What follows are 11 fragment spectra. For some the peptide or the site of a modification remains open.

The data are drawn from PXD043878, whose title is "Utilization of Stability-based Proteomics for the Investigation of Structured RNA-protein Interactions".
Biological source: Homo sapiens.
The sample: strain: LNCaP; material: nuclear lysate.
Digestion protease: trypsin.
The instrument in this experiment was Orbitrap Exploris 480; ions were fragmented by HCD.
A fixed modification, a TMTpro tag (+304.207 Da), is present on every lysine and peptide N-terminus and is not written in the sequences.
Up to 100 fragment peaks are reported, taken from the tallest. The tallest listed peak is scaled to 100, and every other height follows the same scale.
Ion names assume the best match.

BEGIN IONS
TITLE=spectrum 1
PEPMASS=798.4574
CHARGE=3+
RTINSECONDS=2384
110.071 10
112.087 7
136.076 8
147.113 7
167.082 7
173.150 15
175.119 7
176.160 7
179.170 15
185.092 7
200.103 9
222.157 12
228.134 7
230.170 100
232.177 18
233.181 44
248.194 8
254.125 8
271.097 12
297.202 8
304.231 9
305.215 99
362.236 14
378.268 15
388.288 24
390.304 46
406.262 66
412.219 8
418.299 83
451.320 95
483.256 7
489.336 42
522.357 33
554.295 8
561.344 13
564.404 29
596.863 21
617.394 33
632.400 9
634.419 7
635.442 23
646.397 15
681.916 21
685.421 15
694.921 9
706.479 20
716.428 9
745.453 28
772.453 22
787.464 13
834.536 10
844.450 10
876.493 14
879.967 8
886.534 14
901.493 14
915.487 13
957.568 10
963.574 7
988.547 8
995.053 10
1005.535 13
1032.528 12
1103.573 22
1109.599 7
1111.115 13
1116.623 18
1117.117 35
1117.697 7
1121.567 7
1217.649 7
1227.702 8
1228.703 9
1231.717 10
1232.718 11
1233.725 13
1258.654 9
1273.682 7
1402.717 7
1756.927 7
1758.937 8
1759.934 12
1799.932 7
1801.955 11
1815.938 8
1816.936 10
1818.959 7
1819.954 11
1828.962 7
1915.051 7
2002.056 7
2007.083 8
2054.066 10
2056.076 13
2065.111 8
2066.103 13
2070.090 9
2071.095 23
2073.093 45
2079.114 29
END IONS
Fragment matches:
m/z 451.32: y1
m/z 564.40: y2
m/z 635.44: y3
m/z 706.48: y4
m/z 834.54: y5
m/z 1117.70: y8
m/z 418.30: b1
m/z 489.34: b2
m/z 617.39: b3
m/z 745.45: b4
m/z 876.49: b5
m/z 1005.54: b6
m/z 844.45: b12 2+
m/z 879.97: b13 2+
m/z 915.49: b14 2+
m/z 1759.93: y13-NH3
m/z 1258.65: b8-H2O
m/z 390.30: a1
m/z 412.22: int. PSVQ
m/z 483.26: int. PSVQA
m/z 554.30: int. PSVQAA
m/z 112.09: R-NH3 immonium
m/z 305.22: cleaved tag
Top candidate: LAQQMEN[+0.9840]RPSVQAALK
Confidence: 85%
Could also be: LAQQMENRPSVQAALK isolated at M+1 (prob. 10%)
Elemental formula: C91[13C]14H179N25[15N]4O31S | Protein: Chromatin target of PRMT1 protein (CHTOP, Q9Y3Y2)

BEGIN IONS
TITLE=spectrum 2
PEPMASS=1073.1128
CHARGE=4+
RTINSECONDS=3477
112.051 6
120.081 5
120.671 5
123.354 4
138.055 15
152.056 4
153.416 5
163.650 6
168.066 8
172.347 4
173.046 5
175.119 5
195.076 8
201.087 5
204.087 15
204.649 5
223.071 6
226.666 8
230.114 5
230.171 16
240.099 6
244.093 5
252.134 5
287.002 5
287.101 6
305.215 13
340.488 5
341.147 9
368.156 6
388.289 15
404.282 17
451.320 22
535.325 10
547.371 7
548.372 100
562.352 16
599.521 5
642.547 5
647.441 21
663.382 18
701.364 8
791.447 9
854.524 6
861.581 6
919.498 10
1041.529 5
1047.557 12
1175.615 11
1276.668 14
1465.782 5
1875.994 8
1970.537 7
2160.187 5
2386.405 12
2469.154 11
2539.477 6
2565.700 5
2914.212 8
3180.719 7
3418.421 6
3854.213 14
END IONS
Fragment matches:
m/z 451.32: y1
m/z 548.37: y2
m/z 647.44: y3
m/z 861.58: y5
m/z 404.28: b1
m/z 535.33: b2
m/z 663.38: b3
m/z 791.45: b4
m/z 919.50: b5
m/z 1047.56: b6
m/z 1175.62: b7
m/z 1276.67: b8
m/z 230.11: int. QT
m/z 305.22: cleaved tag
Top candidate: VMQQQQQTTQQQLPQKVQAQVIQETIVPK isolated at M+1
Confidence: 75%

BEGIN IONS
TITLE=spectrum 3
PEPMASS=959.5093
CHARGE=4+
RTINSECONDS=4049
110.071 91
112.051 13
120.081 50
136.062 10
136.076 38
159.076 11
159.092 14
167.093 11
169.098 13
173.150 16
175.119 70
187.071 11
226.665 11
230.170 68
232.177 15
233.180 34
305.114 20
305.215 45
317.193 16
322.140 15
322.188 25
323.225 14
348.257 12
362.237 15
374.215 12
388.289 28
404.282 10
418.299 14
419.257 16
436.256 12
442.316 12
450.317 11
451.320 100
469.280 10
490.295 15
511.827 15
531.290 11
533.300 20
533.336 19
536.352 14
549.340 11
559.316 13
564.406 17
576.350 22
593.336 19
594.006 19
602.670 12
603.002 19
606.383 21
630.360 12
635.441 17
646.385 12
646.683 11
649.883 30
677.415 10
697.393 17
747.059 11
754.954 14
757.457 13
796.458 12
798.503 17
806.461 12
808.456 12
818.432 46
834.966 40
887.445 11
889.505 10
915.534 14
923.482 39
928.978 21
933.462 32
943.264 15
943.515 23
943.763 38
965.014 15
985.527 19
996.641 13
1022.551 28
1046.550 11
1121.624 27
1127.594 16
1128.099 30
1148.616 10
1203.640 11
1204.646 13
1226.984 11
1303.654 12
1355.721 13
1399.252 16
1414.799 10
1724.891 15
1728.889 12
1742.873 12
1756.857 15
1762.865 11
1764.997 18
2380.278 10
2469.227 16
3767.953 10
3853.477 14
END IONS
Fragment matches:
m/z 451.32: y1
m/z 442.32: y2 2+
m/z 536.35: y4 2+
m/z 362.24: b1
m/z 419.26: b2
m/z 533.30: b3
m/z 646.39: b4
m/z 818.43: b6
m/z 1728.89: b16
m/z 928.98: b17 2+
m/z 985.53: b18 2+
m/z 943.26: parent-CH4SO 4+
m/z 305.22: cleaved tag
m/z 943.52: parent-CH4SO 4+ 13C
m/z 943.76: parent-CH4SO 4+ 13C2
Top candidate: GGNIGDGGGAADRVINQILTEM[+15.9949]DGMSTKK isolated at M+1
Confidence: 55%
Could also be: GGNIGDGGGAADRVINQILTEMDGM[+15.9949]STKK isolated at M+1 (prob. 35%)
Protein: Transitional endoplasmic reticulum ATPase (VCP, P55072)

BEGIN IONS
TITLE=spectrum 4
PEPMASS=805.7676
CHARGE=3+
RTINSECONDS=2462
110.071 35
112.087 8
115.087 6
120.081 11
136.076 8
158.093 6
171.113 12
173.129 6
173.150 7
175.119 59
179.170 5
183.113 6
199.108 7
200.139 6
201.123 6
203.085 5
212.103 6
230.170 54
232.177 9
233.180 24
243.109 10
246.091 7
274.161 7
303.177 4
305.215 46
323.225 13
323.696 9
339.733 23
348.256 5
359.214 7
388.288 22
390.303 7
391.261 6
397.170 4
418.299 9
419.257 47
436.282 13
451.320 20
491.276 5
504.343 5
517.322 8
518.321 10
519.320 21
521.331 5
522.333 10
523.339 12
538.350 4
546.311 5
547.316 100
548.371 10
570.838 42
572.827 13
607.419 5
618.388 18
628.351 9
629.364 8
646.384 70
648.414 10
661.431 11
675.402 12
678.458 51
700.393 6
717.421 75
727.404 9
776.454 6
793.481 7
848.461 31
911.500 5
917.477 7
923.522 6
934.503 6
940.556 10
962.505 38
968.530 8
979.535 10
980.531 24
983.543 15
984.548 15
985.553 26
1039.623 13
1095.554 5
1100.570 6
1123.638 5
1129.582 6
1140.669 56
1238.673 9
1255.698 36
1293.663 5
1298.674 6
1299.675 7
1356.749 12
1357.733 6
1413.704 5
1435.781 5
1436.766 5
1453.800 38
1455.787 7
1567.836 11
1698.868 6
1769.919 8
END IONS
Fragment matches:
m/z 175.12: y1
m/z 607.42: y2
m/z 678.46: y3
m/z 339.73: y3 2+
m/z 793.48: y4
m/z 940.56: y5
m/z 1039.62: y6
m/z 1140.67: y7
m/z 570.84: y7 2+
m/z 1255.70: y8
m/z 628.35: y8 2+
m/z 1356.75: y9
m/z 1453.80: y10
m/z 727.40: y10 2+
m/z 1567.84: y11
m/z 1698.87: y12
m/z 1769.92: y13
m/z 419.26: b1
m/z 547.32: b2
m/z 646.38: b3
m/z 717.42: b4
m/z 848.46: b5
m/z 962.51: b6
m/z 158.09: y1-NH3
m/z 661.43: y3-NH3
m/z 776.45: y4-NH3
m/z 923.52: y5-NH3
m/z 1123.64: y7-NH3
m/z 1238.67: y8-NH3
m/z 1435.78: y10-H2O
m/z 1436.77: y10-NH3
m/z 629.36: b3-NH3
m/z 700.39: b4-NH3
m/z 391.26: a1
m/z 519.32: a2
m/z 618.39: a3
m/z 171.11: int. VA
m/z 173.13: int. TV-CO
m/z 183.11: int. TV-H2O
m/z 199.11: int. PT
m/z 201.12: int. TV
m/z 203.09: int. AM
m/z 212.10: int. NP
m/z 246.09: int. MN
m/z 504.34: int. AK
m/z 112.09: R-NH3 immonium
m/z 120.08: F immonium
m/z 305.22: cleaved tag
Top candidate: NQVAMNPTN[+0.9840]TVFDAKR
Confidence: 99%
Elemental formula: C92[13C]14H173N25[15N]4O32S | Protein: Heat shock cognate 71 kDa protein (HSPA8, P11142)

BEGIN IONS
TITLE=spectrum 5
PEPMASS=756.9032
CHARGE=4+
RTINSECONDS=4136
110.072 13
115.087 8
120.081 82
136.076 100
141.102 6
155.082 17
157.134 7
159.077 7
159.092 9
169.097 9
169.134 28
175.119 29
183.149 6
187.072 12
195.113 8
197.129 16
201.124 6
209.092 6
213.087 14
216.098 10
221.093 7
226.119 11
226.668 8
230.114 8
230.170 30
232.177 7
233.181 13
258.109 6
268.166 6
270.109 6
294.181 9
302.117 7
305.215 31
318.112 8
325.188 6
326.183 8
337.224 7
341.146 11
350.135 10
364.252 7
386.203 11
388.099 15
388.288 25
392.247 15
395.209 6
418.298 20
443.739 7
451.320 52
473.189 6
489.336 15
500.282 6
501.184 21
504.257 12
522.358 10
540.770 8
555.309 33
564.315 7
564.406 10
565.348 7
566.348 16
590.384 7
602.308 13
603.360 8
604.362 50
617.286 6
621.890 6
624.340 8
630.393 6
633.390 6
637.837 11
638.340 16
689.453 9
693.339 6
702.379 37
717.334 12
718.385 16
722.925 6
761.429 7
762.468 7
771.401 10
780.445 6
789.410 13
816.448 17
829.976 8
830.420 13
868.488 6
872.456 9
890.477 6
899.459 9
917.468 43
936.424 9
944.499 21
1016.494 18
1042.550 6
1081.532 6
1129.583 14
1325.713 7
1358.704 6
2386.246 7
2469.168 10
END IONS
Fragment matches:
m/z 451.32: y1
m/z 566.35: y2
m/z 565.35: y4 2+
m/z 621.89: y5 2+
m/z 722.93: y7 2+
m/z 780.45: y8 2+
m/z 829.98: y9 2+
m/z 392.25: b1
m/z 555.31: b2
m/z 702.38: b3
m/z 789.41: b4
m/z 917.47: b5
m/z 771.40: b4-H2O
m/z 899.46: b5-H2O
m/z 364.25: a1
m/z 318.11: int. VDC
m/z 350.14: int. YGE
m/z 120.08: F immonium
m/z 136.08: Y immonium
m/z 305.22: cleaved tag
Top candidate: SYFSQYGEVVDCVIMKDK isolated at M+1
Confidence: 99%
Elemental formula: C118[13C]21H218N24[15N]6O39S2 | Protein: DAZ-associated protein 1 (DAZAP1, Q96EP5)

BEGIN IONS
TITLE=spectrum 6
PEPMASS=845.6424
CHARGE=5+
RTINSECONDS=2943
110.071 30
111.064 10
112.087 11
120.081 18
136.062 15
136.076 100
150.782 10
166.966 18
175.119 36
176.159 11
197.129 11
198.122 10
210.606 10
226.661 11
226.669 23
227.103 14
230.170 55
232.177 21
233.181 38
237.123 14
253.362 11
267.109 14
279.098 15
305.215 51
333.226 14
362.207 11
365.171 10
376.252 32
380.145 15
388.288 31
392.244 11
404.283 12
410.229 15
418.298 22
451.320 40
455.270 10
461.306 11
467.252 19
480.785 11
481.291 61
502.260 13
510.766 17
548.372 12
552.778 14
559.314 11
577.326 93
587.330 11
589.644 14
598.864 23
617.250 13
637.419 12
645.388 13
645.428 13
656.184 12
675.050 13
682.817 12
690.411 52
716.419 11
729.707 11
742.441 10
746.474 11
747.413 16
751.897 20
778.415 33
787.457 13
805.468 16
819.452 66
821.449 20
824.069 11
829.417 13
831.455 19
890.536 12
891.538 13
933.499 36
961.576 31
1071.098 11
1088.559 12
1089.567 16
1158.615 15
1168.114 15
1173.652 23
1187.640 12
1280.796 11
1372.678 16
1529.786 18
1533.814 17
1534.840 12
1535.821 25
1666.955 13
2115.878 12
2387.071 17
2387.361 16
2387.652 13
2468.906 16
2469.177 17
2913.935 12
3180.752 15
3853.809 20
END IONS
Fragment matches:
m/z 175.12: y1
m/z 890.54: y5
m/z 961.58: y6
m/z 481.29: y6 2+
m/z 1173.65: y8
m/z 587.33: y8 2+
m/z 751.90: y11 2+
m/z 778.42: y16 3+
m/z 376.25: b1
m/z 577.33: b3
m/z 690.41: b4
m/z 819.45: b5
m/z 933.50: b6
m/z 1158.62: y16-NH3 2+
m/z 559.31: b3-H2O
m/z 380.15: int. TYD
m/z 645.39: int. PKD
m/z 831.46: int. PKDAD
m/z 112.09: R-NH3 immonium
m/z 136.08: Y immonium
m/z 305.22: cleaved tag
m/z 891.54: y5 13C
Top candidate: ASNLENSTYDLYTIPKDADSQNPDAPEGKR isolated at M+2
Confidence: 90%
Elemental formula: C164[13C]21H292N42[15N]6O63 | Protein: Coatomer subunit alpha (COPA, P53621)

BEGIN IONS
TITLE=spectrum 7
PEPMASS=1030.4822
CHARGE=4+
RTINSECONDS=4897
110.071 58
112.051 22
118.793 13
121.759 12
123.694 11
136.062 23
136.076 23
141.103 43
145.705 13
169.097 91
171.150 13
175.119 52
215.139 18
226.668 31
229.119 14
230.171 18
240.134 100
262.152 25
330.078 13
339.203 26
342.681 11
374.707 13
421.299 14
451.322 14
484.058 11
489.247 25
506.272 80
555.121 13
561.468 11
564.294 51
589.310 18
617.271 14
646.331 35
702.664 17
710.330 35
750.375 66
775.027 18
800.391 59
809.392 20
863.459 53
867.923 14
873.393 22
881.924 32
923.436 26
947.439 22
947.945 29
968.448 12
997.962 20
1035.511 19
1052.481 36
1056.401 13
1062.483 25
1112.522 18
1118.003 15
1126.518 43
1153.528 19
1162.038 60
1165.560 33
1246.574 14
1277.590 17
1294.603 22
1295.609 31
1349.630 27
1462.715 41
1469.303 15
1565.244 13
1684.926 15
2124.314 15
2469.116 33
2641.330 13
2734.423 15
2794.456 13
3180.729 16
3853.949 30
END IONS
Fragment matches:
m/z 175.12: y1
m/z 262.15: y2
m/z 506.27: y4
m/z 710.33: y6
m/z 873.39: y7
m/z 564.29: b3
m/z 750.38: b4
m/z 863.46: b5
m/z 1035.51: b7
m/z 1349.63: b10
m/z 1462.72: b11
m/z 800.39: b12 2+
m/z 881.92: b13 2+
m/z 947.44: b14 2+
m/z 997.96: b15 2+
m/z 1062.48: b16 2+
m/z 1126.52: b17 2+
m/z 1162.04: b18 2+
m/z 489.25: y4-NH3
m/z 589.31: y5-CH4SO
m/z 646.33: y6-CH4SO
m/z 809.39: y7-CH4SO
m/z 923.44: y8-CH4SO
m/z 1052.48: y9-CH4SO
m/z 1165.56: y10-CH4SO
m/z 1294.60: y11-CH4SO
m/z 1118.00: b17-NH3 2+
m/z 1153.53: b18-NH3 2+
m/z 141.10: int. AP-CO
m/z 169.10: int. AP
m/z 229.12: int. VE
m/z 240.13: int. APA
m/z 339.20: int. PAAV
m/z 110.07: H immonium
m/z 136.08: Y immonium
m/z 947.95: b14 2+ 13C
m/z 1295.61: y11-CH4SO 13C
Top candidate: GSDWLGDQDAIHYMTEQAPAAVVELENYGM[+15.9949]PFSR isolated at M+1
Confidence: 65%
Could also be: GSDWLGDQDAIHYMTEQAPAAVVELEN[+0.9840]YGM[+15.9949]PFSR (prob. 30%)
Protein: Succinate dehydrogenase [ubiquinone] flavoprotein subunit, mitochondrial (SDHA, P31040)

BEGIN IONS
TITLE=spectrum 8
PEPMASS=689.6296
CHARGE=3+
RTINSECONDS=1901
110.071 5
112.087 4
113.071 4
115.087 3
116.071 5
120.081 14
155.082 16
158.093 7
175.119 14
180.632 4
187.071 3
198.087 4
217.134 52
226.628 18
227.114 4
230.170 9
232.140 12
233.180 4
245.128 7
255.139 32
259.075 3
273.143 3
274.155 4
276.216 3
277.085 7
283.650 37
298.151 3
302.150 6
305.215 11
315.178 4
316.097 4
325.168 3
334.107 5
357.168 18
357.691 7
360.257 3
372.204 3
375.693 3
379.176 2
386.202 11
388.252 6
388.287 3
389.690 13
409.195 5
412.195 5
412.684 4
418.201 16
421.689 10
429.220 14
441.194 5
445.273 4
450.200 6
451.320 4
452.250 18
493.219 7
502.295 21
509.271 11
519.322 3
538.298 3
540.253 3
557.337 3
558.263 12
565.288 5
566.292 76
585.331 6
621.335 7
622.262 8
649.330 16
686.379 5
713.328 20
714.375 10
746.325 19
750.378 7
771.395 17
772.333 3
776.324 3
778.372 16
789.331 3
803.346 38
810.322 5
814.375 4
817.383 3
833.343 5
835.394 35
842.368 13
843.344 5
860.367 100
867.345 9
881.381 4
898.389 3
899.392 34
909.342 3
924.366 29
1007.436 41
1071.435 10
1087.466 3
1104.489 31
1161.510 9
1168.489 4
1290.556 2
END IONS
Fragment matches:
m/z 175.12: y1
m/z 232.14: y2
m/z 379.18: y3
m/z 493.22: y4
m/z 622.26: y5
m/z 810.32: y7
m/z 867.35: y8
m/z 924.37: y9
m/z 1071.44: y10
m/z 1168.49: y11
m/z 713.33: b4
m/z 842.37: b5
m/z 899.39: b6
m/z 158.09: y1-NH3
m/z 315.18: y3-CH4SO
m/z 429.22: y4-CH4SO
m/z 558.26: y5-CH4SO
m/z 746.33: y7-CH4SO
m/z 803.35: y8-CH4SO
m/z 860.37: y9-CH4SO
m/z 1007.44: y10-CH4SO
m/z 1104.49: y11-CH4SO
m/z 1161.51: y12-CH4SO
m/z 1290.56: y13-CH4SO
m/z 881.38: b6-H2O
m/z 814.38: a5
m/z 112.09: R-NH3 immonium
m/z 120.08: F immonium
m/z 305.22: cleaved tag
Top candidate: M[+31.9898]GGMEGPFGGGMENM[+15.9949]GR
Confidence: 45%
Could also be: MGGM[+31.9898]EGPFGGGMENM[+15.9949]GR (prob. 45%)
Protein: Heterogeneous nuclear ribonucleoprotein M (HNRNPM, P52272)

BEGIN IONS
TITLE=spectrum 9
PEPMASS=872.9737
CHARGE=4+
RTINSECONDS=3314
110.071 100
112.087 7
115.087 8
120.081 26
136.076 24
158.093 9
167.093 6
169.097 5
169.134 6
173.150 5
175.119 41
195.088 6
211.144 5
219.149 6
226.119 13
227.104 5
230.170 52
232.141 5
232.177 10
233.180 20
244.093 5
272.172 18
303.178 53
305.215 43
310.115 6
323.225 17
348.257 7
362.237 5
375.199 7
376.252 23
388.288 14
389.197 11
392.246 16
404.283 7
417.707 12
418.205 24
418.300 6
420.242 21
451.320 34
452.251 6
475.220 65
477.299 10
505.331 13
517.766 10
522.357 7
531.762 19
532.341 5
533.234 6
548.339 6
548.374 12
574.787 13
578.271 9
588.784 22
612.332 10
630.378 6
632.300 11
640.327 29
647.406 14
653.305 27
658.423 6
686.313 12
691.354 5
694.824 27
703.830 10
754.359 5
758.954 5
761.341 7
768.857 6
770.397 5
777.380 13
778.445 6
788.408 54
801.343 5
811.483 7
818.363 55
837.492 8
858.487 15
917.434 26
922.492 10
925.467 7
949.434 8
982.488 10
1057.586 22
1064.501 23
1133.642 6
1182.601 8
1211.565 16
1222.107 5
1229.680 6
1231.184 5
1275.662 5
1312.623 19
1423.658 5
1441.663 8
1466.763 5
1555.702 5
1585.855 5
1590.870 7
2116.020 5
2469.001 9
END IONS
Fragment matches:
m/z 175.12: y1
m/z 303.18: y3
m/z 578.27: y6
m/z 691.35: y7
m/z 788.41: y8
m/z 925.47: y9
m/z 982.49: y10
m/z 1182.60: y12
m/z 1466.76: y16
m/z 452.25: b1
m/z 922.49: b5
m/z 158.09: y1-NH3
m/z 770.40: y8-H2O
m/z 630.38: b3-CH4SO
m/z 858.49: b5-CH4SO
m/z 658.42: int. PQK
m/z 110.07: H immonium
m/z 112.09: R-NH3 immonium
m/z 305.22: cleaved tag
Top candidate: M[+15.9949]LEIDPQKVNIN[+0.9840]GGAVSLGHPIGMSGAR isolated at M+2
Confidence: 50%
Could also be: M[+15.9949]LEIDPQKVNINGGAVSLGHPIGMSGAR isolated at M+3 (prob. 15%); M[+15.9949]LEIDPQKVN[+0.9840]INGGAVSLGHPIGMSGAR isolated at M+2 (prob. 15%); M[+15.9949]LEIDPQ[+0.9840]KVNINGGAVSLGHPIGMSGAR isolated at M+2 (prob. 10%)
Protein: Acetyl-CoA acetyltransferase, mitochondrial (ACAT1, P24752)

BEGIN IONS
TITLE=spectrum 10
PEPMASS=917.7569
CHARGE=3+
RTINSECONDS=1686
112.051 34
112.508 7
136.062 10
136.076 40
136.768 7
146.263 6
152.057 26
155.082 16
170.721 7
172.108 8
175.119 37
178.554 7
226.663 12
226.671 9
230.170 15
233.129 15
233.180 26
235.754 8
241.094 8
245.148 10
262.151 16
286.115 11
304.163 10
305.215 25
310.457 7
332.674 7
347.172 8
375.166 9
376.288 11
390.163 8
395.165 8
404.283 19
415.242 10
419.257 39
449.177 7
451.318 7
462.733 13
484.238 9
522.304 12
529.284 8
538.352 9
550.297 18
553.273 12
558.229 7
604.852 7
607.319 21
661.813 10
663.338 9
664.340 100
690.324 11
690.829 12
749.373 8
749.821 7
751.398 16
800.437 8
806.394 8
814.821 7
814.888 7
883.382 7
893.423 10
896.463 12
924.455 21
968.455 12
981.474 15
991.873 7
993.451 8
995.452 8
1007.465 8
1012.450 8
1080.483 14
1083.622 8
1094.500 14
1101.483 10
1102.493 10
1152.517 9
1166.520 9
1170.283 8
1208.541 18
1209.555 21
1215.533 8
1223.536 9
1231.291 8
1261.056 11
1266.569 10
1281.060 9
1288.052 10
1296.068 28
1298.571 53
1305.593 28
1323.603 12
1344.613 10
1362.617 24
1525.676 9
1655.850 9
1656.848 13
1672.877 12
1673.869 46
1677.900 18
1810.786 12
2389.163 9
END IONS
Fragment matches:
m/z 175.12: y1
m/z 262.15: y2
m/z 245.15: y4 2+
m/z 484.24: y10 2+
m/z 661.81: y15 2+
m/z 690.32: y16 2+
m/z 1101.48: y25 2+
m/z 419.26: b1
m/z 550.30: b2
m/z 607.32: b3
m/z 664.34: b4
m/z 924.46: b6
m/z 981.47: b7
m/z 1209.56: b10
m/z 415.24: y3-NH3
m/z 529.28: y5-NH3
m/z 749.37: y7-NH3
m/z 806.39: y8-NH3
m/z 893.42: y9-NH3
m/z 1007.47: y11-NH3
m/z 1094.50: y12-NH3
m/z 1208.54: y14-NH3
m/z 1305.59: y15-NH3
m/z 1362.62: y16-NH3
m/z 1525.68: y17-NH3
m/z 1810.79: y21-NH3
m/z 522.30: a2
m/z 896.46: a6
m/z 286.12: int. GGGN
m/z 375.17: int. GGPY
m/z 136.08: Y immonium
m/z 305.22: cleaved tag
m/z 690.83: y16 2+ 13C
Top candidate: NMGGPYGGGNYGPGGSGGSGGYGGR[+14.0157]SR
Confidence: 90%
Elemental formula: C108[13C]7H172N36[15N]2O39S | Protein: Heterogeneous nuclear ribonucleoproteins A2/B1 (HNRNPA2B1, P22626)

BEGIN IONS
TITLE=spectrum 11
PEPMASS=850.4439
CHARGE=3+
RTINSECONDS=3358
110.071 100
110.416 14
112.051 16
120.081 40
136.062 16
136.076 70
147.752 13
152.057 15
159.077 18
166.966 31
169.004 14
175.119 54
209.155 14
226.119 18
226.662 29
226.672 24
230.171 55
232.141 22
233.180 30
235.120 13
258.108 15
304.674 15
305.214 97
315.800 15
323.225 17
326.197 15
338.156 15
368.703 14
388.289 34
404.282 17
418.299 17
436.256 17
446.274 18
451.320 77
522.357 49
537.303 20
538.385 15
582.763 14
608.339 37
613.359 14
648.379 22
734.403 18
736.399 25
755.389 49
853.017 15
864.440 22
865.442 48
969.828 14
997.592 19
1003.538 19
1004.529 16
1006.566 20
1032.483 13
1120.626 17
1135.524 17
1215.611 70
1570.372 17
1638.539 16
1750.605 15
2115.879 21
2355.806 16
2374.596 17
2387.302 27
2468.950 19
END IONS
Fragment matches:
m/z 175.12: y1
m/z 446.27: y4
m/z 1003.54: y9
m/z 1215.61: y11
m/z 436.26: b1
m/z 537.30: b2
m/z 608.34: b3
m/z 736.40: b4
m/z 865.44: b5
m/z 110.07: H immonium
m/z 136.08: Y immonium
m/z 305.21: cleaved tag
Top candidate: MTAQELANGIPDSGHLYASIR isolated at M+1
Confidence: 75%
Could also be: MTAQELAN[+0.9840]GIPDSGHLYASIR (prob. 15%)
Protein: Presequence protease, mitochondrial (PITRM1, Q5JRX3)